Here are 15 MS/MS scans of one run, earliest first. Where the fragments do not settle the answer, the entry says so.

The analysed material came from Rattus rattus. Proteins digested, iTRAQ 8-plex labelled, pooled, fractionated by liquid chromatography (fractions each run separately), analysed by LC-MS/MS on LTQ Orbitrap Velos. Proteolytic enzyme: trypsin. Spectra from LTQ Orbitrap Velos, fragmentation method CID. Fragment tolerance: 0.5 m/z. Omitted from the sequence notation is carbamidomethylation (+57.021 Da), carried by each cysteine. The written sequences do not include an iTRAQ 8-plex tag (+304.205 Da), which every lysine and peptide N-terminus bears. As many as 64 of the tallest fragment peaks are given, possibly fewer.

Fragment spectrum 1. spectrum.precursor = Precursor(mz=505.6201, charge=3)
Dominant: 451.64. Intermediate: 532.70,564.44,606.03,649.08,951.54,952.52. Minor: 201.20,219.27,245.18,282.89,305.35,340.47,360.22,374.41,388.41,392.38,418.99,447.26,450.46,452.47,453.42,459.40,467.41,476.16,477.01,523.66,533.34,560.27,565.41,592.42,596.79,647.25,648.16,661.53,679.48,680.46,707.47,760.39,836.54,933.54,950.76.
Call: SLSDEDLK, fair
Identified fragments:
- 451.64: y1+
- 951.54: b6+
- 532.70: b7++
- 952.52: b6+ 13C
- 452.47: y1+ 13C
- 679.48: y3+
- 592.42: b3+
- 282.89: y2++
- 392.38: b1+
- 467.41: b6-H2O++
- 707.47: b4+
- 836.54: b5+
- 680.46: y3+ 13C

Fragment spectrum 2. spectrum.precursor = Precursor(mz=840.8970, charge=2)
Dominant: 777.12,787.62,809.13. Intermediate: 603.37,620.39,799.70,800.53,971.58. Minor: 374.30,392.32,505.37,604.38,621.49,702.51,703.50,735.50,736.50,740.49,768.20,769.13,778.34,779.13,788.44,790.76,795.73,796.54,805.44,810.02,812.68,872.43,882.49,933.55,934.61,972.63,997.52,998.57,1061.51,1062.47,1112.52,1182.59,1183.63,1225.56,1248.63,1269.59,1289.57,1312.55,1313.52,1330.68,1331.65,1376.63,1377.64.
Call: SIDM[Oxidation]DNYM[Oxidation]LSR, good
Elemental formula: C62[13C]7H113N18[15N]O25S2
Precursor mass error: -0.4 ppm
Intensity explained: 9%
Identified fragments:
- 620.39: b3+
- 603.37: b3-NH3+
- 1061.51: y8+
- 392.32: b1+
- 882.49: b5+
- 621.49: b3+ 13C
- 1062.47: y8+ 13C
- 604.38: b3-NH3+ 13C

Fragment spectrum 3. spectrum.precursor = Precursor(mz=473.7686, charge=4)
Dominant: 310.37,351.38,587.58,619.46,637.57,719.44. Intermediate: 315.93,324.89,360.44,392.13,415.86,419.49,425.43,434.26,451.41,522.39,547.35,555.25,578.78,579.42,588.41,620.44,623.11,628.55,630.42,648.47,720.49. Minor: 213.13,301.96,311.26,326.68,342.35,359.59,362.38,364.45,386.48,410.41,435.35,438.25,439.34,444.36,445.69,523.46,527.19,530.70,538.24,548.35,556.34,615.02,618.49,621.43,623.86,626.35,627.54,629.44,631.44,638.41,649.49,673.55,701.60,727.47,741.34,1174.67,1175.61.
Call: ELTAPDENVPAK, firm
Elemental formula: C69[13C]14H138N20[15N]2O27
Precursor mass error: -3.1 ppm
Intensity explained: 69%
Identified fragments:
- 310.37: y3++
- 587.58: y8++
- 637.57: b9++
- 619.46: y3+
- 719.44: b4+
- 628.55: b9-H2O++
- 630.42: b3-H2O+
- 648.47: b3+
- 522.39: y2+
- 623.11: y9++
- 434.26: b1+
- 451.41: y1+
- 547.35: b2+
- 324.89: b3++
- 720.49: b4+ 13C
- 673.55: y10++
- 1174.67: b8+
- 649.49: b3+ 13C
- 631.44: b3-H2O+ 13C
- 523.46: y2+ 13C
- 1175.61: b8+ 13C
- 435.35: b1+ 13C
- 548.35: b2+ 13C

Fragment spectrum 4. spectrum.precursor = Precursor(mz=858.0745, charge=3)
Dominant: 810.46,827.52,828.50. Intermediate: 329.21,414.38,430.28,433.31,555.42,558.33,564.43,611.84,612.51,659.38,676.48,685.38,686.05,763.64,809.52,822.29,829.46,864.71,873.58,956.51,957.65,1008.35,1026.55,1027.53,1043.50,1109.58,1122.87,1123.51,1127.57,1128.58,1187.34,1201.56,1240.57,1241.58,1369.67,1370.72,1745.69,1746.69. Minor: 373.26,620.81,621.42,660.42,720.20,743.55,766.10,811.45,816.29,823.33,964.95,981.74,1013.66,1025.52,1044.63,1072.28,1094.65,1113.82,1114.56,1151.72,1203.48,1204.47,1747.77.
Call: QTFESETLECSEPATQTGPR, firm
Elemental formula: C100[13C]7H170N29[15N]O41S
Precursor mass error: -1.9 ppm
Intensity explained: 64%
Identified fragments:
- 827.52: y8+
- 828.50: y8+ 13C
- 810.46: b4+
- 1122.87: b17++
- 1369.67: b9+
- 1026.55: b6+
- 1240.57: b8+
- 1746.69: b12+ 13C
- 873.58: b12++
- 1745.69: b12+
- 956.51: y9+
- 1370.72: b9+ 13C
- 659.38: y6+
- 1127.57: b7+
- 1241.58: b8+ 13C
- 1043.50: y10+
- 430.28: y4+
- 414.38: y8++
- 1109.58: b7-H2O+
- 433.31: b1+
- 558.33: y5+
- 329.21: y3+
- 1027.53: b6+ 13C
- 1128.58: b7+ 13C
- 811.45: b4+ 13C
- 1203.48: y11+
- 1044.63: y10+ 13C
- 660.42: y6+ 13C
- 1025.52: y10-H2O+

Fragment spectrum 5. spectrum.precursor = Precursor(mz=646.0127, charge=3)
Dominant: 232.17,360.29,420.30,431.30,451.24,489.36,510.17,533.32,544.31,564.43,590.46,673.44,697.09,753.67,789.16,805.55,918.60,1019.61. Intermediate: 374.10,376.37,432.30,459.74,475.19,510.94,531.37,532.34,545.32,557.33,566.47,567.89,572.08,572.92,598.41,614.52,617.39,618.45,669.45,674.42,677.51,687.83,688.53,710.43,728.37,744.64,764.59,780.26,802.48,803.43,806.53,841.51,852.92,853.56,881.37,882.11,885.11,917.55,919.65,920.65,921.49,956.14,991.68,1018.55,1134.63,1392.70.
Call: ALTSQLTDEELAQGR, firm
Elemental formula: C74[13C]7H138N23[15N]O30
Precursor mass error: -2.7 ppm
Intensity explained: 65%
Identified fragments:
- 697.09: b10++
- 753.67: b11++
- 789.16: b12++
- 431.30: y4+
- 360.29: y3+
- 805.55: b5+
- 918.60: b6+
- 544.31: y5+
- 590.46: b3+
- 510.17: y9++ or b7++
- 232.17: y2+
- 1019.61: b7+
- 489.36: b2+
- 673.44: y6+
- 1018.55: y9+
- 376.37: b1+
- 917.55: y8+
- 677.51: b4+
- 432.30: y4+ 13C
- 802.48: y7+
- 852.92: b13++
- 806.53: b5+ 13C
- 744.64: b11-H2O++
- 919.65: b6+ 13C
- 545.32: y5+ 13C
- 557.33: y10-H2O++
- 1134.63: b8+
- 1392.70: b10+
- 567.89: b8++
- 566.47: y10++
- 803.43: y7+ 13C

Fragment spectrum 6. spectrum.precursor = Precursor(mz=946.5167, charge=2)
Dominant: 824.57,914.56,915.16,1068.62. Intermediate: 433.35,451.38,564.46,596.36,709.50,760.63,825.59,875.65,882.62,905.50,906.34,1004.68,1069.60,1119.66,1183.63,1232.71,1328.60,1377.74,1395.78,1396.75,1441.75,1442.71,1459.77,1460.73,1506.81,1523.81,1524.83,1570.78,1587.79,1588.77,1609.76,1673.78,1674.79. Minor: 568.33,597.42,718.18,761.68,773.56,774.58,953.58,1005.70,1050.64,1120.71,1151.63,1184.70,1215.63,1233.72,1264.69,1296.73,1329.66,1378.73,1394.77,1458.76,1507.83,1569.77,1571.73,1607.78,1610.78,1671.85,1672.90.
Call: QYLDEDM[Oxidation]LLK, firm
Elemental formula: C70[13C]14H138N18[15N]2O26S
Precursor mass error: -1.8 ppm
Intensity explained: 36%
Identified fragments:
- 824.57: y4+
- 1068.62: y6+
- 451.38: y1+
- 433.35: b1+
- 825.59: y4+ 13C
- 1069.60: y6+ 13C
- 1441.75: b9+
- 596.36: b2+
- 709.50: b3+
- 1459.77: y9+
- 1442.71: b9+ 13C
- 1183.63: y7+
- 1460.73: y9+ 13C
- 1328.60: b8+
- 564.46: y2+
- 1215.63: b7+
- 568.33: a2+
- 1296.73: y8+
- 953.58: b5+
- 1184.70: y7+ 13C
- 597.42: b2+ 13C
- 1329.66: b8+ 13C

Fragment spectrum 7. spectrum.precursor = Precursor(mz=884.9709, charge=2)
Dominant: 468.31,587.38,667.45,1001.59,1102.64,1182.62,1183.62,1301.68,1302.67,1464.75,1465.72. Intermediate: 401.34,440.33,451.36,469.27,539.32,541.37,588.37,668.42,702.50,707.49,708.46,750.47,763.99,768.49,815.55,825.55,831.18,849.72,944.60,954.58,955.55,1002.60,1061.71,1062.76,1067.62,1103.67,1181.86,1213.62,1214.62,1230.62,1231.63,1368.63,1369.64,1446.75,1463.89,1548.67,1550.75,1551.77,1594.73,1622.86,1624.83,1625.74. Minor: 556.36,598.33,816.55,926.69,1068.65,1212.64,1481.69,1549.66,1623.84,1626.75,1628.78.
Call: YAQTGEIDGELLR, firm
Elemental formula: C70[13C]7H125N20[15N]O26
Precursor mass error: -2.1 ppm
Intensity explained: 83%
Identified fragments:
- 587.38: y5+
- 1464.75: b11-NH3+
- 1182.62: b8+
- 1301.68: y12+
- 1465.72: b11-NH3+ 13C
- 468.31: b1+
- 1102.64: y10+
- 1302.67: y12+ 13C
- 1183.62: b8+ 13C
- 1001.59: y9+
- 667.45: b3+
- 588.37: y5+ 13C
- 815.55: y7+
- 954.58: b6+
- 539.32: b2+
- 1230.62: y11+
- 1103.67: y10+ 13C
- 1213.62: y11-NH3+
- 440.33: a1+
- 401.34: y3+
- 1368.63: b10+
- 1002.60: y9+ 13C
- 702.50: y6+
- 1231.63: y11+ 13C
- 1067.62: b7+
- 768.49: b4+
- 955.55: b6+ 13C
- 750.47: b4-H2O+
- 1594.73: b12+
- 944.60: y8+
- 1463.89: b11-H2O+
- 825.55: b5+
- 469.27: b1+ 13C
- 1369.64: b10+ 13C
- 668.42: b3+ 13C
- 1214.62: y11-NH3+ 13C
- 816.55: y7+ 13C
- 1481.69: b11+
- 1068.65: b7+ 13C
- 1212.64: y11-H2O+

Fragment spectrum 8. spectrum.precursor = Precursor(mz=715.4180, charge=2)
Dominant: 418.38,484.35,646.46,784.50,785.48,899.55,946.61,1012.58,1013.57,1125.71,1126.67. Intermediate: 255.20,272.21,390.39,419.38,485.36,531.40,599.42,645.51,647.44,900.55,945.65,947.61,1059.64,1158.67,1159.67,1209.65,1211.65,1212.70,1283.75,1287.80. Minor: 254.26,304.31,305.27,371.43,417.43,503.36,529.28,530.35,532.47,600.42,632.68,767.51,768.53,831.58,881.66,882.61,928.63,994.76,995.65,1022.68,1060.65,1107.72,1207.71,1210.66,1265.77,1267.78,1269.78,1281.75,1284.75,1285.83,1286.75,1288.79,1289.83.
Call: LLDGQDLVPR, firm
Elemental formula: C56[13C]7H108N17[15N]O19
Precursor mass error: -2.0 ppm
Intensity explained: 77%
Identified fragments:
- 784.50: y7+
- 484.35: y4+
- 646.46: b3+
- 946.61: b6+
- 1012.58: y9+
- 418.38: b1+
- 899.55: y8+
- 785.48: y7+ 13C
- 1013.57: y9+ 13C
- 947.61: b6+ 13C
- 485.36: y4+ 13C
- 647.44: b3+ 13C
- 531.40: b2+
- 1158.67: b8+
- 272.21: y2+
- 900.55: y8+ 13C
- 1159.67: b8+ 13C
- 1059.64: b7+
- 390.39: a1+
- 255.20: y2-NH3+
- 599.42: y5+
- 419.38: b1+ 13C
- 831.58: b5+
- 532.47: b2+ 13C
- 1060.65: b7+ 13C
- 371.43: y3+
- 503.36: a2+
- 928.63: b6-H2O+
- 600.42: y5+ 13C
- 254.26: y2-H2O+

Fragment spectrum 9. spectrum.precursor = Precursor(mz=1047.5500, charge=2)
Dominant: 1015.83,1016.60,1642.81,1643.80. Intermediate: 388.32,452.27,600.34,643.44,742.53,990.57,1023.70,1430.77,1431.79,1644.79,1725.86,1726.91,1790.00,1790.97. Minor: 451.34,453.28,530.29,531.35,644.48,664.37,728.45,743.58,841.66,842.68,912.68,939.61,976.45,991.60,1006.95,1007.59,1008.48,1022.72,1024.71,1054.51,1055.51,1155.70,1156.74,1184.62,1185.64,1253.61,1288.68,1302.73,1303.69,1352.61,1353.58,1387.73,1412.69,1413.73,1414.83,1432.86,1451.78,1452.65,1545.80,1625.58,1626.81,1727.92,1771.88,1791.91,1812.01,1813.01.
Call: M[Oxidation]PDQFDQAVVLNQLR, firm
Elemental formula: C84[13C]7H148N25[15N]O28S
Precursor mass error: -1.3 ppm
Intensity explained: 46%
Identified fragments:
- 1642.81: y14+
- 1643.80: y14+ 13C
- 452.27: b1+
- 1430.77: y12+
- 1431.79: y12+ 13C
- 742.53: y6+
- 1790.00: b13-NH3+
- 1790.97: b13-NH3+ 13C
- 1023.70: y9-NH3+
- 643.44: y5+
- 1413.73: y12-NH3+
- 1022.72: y9-H2O+
- 1155.70: y10+
- 530.29: y4+
- 664.37: b3+
- 1352.61: b9+
- 1302.73: y11+
- 912.68: y8+
- 1156.74: y10+ 13C
- 743.58: y6+ 13C
- 1303.69: y11+ 13C
- 841.66: y7+
- 644.48: y5+ 13C
- 1414.83: y12-NH3+ 13C
- 1253.61: b8+
- 1024.71: y9-NH3+ 13C
- 1451.78: b10+
- 1054.51: b6+
- 1353.58: b9+ 13C
- 1055.51: b6+ 13C
- 1452.65: b10+ 13C
- 453.28: b1+ 13C

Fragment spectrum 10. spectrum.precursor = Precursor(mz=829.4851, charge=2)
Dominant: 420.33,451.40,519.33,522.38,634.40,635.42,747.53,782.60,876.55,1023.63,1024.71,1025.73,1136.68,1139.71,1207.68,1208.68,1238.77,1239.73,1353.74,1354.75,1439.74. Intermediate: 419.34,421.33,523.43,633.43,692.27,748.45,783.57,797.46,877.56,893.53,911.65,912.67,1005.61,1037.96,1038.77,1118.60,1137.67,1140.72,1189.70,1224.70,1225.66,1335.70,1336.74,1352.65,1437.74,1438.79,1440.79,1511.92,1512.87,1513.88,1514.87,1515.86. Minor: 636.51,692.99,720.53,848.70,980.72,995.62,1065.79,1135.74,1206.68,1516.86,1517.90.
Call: DVDLEFLAK, firm
Elemental formula: C62[13C]14H124N16[15N]2O22
Precursor mass error: +0.5 ppm
Intensity explained: 66%
Identified fragments:
- 634.40: b3+
- 420.33: b1+
- 1024.71: y6+
- 876.55: b5+
- 1023.63: b6+
- 1207.68: b8+
- 451.40: y1+
- 1238.77: y8+
- 1136.68: b7+
- 782.60: y4+
- 1025.73: y6+ 13C
- 747.53: b4+
- 1208.68: b8+ 13C
- 522.38: y2+
- 1239.73: y8+ 13C
- 1139.71: y7+
- 519.33: b2+
- 911.65: y5+
- 1137.67: b7+ 13C
- 877.56: b5+ 13C
- 1140.72: y7+ 13C
- 783.57: y4+ 13C
- 1118.60: b7-H2O+
- 421.33: b1+ 13C
- 893.53: y5-H2O+
- 748.45: b4+ 13C
- 1189.70: b8-H2O+
- 912.67: y5+ 13C
- 1005.61: b6-H2O+
- 523.43: y2+ 13C
- 995.62: a6+

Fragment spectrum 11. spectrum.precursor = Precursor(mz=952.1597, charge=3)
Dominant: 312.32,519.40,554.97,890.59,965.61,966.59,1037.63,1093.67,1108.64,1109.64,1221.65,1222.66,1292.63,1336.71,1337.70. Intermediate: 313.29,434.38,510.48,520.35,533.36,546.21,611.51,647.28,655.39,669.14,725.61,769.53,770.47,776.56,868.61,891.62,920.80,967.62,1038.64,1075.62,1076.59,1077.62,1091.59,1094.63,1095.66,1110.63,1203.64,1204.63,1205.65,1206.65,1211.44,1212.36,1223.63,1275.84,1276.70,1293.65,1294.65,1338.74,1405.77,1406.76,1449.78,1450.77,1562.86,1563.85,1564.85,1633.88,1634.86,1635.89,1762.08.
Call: EVNENFAIDLIAQQPVNEVDHR, firm
Elemental formula: C117[13C]7H196N35[15N]O41
Precursor mass error: +0.3 ppm
Intensity explained: 84%
Identified fragments:
- 965.61: y8+
- 519.40: b6++
- 966.59: y8+ 13C
- 1108.64: b7+
- 1221.65: y10+ or b8+
- 1336.71: b9+
- 554.97: b7++
- 1292.63: y11+
- 312.32: y2+
- 890.59: b5+
- 1037.63: b6+
- 1337.70: b9+ 13C
- 1109.64: b7+ 13C
- 1093.67: y9+
- 1293.65: y11+ 13C
- 1076.59: y9-NH3+
- 611.51: y10++ or b8++
- 1449.78: b10+
- 1562.86: b11+
- 669.14: b9++
- 769.53: y6+
- 533.36: b2+
- 434.38: b1+
- 1094.63: y9+ 13C
- 1204.63: y10-NH3+ or b8-NH3+
- 647.28: y11++ or b3+
- 891.62: b5+ 13C
- 1563.85: b11+ 13C
- 1038.64: b6+ 13C
- 776.56: b4+
- 1633.88: y14+ or b12+
- 1450.77: b10+ 13C
- 1077.62: y9-NH3+ 13C
- 725.61: b10++
- 1405.77: y12+
- 1211.44: y21++
- 655.39: y5+
- 1406.76: y12+ 13C
- 770.47: y6+ 13C
- 1075.62: y9-H2O+
- 1762.08: b13+
- 868.61: y7+

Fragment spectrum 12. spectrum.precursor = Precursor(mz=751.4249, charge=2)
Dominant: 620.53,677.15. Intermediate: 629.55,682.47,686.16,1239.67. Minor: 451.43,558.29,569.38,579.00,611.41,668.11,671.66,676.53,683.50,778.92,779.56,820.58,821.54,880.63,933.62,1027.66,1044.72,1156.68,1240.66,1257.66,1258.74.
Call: TYLPTFETII, good
Elemental formula: C65[13C]7H112N13[15N]O20
Precursor mass error: -2.0 ppm
Intensity explained: 19%
Identified fragments:
- 1239.67: b8-H2O+
- 682.47: b3+
- 1240.66: b8-H2O+ 13C
- 1257.66: b8+
- 820.58: y7+
- 569.38: b2+
- 1258.74: b8+ 13C
- 1156.68: b7+
- 821.54: y7+ 13C
- 880.63: b5+
- 683.50: b3+ 13C
- 1027.66: b6+
- 779.56: b4+

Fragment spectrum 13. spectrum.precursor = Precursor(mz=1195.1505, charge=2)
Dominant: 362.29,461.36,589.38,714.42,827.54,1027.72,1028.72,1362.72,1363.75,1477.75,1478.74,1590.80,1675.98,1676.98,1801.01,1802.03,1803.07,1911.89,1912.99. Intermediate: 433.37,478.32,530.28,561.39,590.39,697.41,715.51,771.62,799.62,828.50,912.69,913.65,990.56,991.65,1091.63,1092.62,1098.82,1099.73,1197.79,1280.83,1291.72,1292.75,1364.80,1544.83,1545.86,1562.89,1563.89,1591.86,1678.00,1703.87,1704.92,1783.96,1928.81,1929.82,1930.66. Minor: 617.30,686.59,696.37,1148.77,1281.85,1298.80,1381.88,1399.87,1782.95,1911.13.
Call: GVQPLLDAVTTYLPSPEER, firm
Elemental formula: C100[13C]7H173N26[15N]O34
Precursor mass error: +0.9 ppm
Intensity explained: 86%
Identified fragments:
- 1802.03: y16+ 13C
- 1362.72: y12+
- 1801.01: y16+
- 589.38: b3+
- 1363.75: y12+ 13C
- 1027.72: b7+
- 714.42: y6+
- 1675.98: b13+
- 827.54: y7+
- 1477.75: y13+
- 1676.98: b13+ 13C
- 461.36: b2+
- 1028.72: b7+ 13C
- 362.29: b1+
- 1590.80: y14+
- 1478.74: y13+ 13C
- 990.56: y8+
- 1091.63: y9+
- 1291.72: y11+
- 799.62: b5+
- 715.51: y6+ 13C
- 1591.86: y14+ 13C
- 912.69: b6+
- 433.37: a2+ or y3+
- 1098.82: b8+
- 1197.79: b9+
- 828.50: y7+ 13C
- 1562.89: b12+
- 590.39: b3+ 13C
- 1292.75: y11+ 13C
- 1563.89: b12+ 13C
- 1092.62: y9+ 13C
- 991.65: y8+ 13C
- 1703.87: y15+
- 561.39: a3+
- 1099.73: b8+ 13C
- 530.28: y4+
- 697.41: y6-NH3+
- 1704.92: y15+ 13C
- 771.62: a5+
- 913.65: b6+ 13C
- 1280.83: b10-H2O+
- 696.37: y6-H2O+
- 617.30: y5+
- 1782.95: y16-H2O+
- 1911.13: y17-H2O+
- 1381.88: b11-H2O+
- 686.59: b4+
- 1399.87: b11+
- 1298.80: b10+

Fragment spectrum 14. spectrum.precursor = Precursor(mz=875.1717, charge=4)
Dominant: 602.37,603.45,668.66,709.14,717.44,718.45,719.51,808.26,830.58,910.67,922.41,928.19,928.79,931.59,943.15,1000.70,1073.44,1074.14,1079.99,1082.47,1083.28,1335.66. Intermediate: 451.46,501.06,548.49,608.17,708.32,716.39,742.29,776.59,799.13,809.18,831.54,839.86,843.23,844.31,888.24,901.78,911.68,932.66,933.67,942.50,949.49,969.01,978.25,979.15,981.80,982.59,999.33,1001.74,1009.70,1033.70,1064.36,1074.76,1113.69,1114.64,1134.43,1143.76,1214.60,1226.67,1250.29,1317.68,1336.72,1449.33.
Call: STFFNVLTNSQASAENFPFCTIDPNESR, good
Elemental formula: C146[13C]7H229N40[15N]O51S
Precursor mass error: +1.9 ppm
Intensity explained: 45%
Identified fragments:
- 717.44: y6+
- 1082.47: b17++
- 808.26: b12++
- 602.37: y5+
- 718.45: y6+ 13C
- 1000.70: b6+
- 668.66: y11++
- 603.45: y5+ 13C
- 931.59: y8+
- 1335.66: y11+
- 830.58: y7+
- 1001.74: b6+ 13C
- 1113.69: b7+
- 1336.72: y11+ 13C
- 978.25: y17++
- 932.66: y8+ 13C
- 942.50: y16++
- 1114.64: b7+ 13C
- 799.13: y13++
- 1317.68: y11-H2O+

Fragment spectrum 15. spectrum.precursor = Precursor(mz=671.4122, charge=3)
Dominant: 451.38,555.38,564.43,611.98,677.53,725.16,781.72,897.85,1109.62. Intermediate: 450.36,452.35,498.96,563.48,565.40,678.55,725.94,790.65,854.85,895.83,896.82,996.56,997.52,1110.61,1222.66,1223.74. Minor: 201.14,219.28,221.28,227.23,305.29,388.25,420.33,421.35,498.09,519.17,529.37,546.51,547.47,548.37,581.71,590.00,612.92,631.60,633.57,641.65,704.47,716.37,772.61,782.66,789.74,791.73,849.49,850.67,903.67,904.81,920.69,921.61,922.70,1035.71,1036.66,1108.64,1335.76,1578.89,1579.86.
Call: DVNTDFLLILLK, firm
Elemental formula: C80[13C]14H158N20[15N]2O25
Precursor mass error: -1.5 ppm
Intensity explained: 82%
Identified fragments:
- 725.16: b10++
- 451.38: y1+
- 564.43: y2+
- 611.98: b8++
- 555.38: b7++
- 781.72: b11++
- 1109.62: b7+
- 677.53: y3+
- 1222.66: b8+
- 996.56: b6+
- 790.65: y4+
- 565.40: y2+ 13C
- 1110.61: b7+ 13C
- 452.35: y1+ 13C
- 498.96: b6++
- 1223.74: b8+ 13C
- 678.55: y3+ 13C
- 997.52: b6+ 13C
- 849.49: b5+
- 420.33: b1+
- 791.73: y4+ 13C
- 633.57: b3+
- 903.67: y5+
- 1335.76: b9+
- 850.67: b5+ 13C
- 904.81: y5+ 13C